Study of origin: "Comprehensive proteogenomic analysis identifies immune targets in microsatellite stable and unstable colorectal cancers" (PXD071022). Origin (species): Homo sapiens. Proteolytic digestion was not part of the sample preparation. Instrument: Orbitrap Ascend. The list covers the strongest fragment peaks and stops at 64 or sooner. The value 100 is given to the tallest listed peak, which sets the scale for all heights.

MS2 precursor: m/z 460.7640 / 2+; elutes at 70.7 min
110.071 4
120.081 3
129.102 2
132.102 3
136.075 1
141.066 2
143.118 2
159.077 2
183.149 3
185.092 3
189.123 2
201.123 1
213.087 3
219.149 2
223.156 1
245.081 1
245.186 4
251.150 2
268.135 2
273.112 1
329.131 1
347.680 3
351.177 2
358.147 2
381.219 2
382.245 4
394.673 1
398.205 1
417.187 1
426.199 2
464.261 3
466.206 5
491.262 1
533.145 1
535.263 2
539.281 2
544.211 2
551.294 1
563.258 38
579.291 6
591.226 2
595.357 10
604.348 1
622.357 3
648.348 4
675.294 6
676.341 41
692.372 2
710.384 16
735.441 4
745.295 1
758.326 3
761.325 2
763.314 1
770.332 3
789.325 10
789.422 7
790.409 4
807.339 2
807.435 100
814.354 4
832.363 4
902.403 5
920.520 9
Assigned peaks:
132.102  y1
245.186  y2
382.245  y3
595.357  y6
710.384  y7
807.435  y8
539.281  b6
676.341  b7
789.422  b8
692.372  y7-H2O
183.149  a2
648.348  a7
920.520  parent
185.092  int(PD-CO)
213.087  int(PD)
223.156  int(HI-CO)
251.150  int(HI)
351.177  int(GGVH)
426.199  int(PDGGV)
563.258  int(PDGGVH)
110.071  immonium H
Suggested sequence: IPDGGVHII, 98%
Formula: C42H69N11O12; Monoisotopic mass: 919.5127 Da; Matched intensity: 70%; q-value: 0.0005; Measured neutral mass: 919.513 Da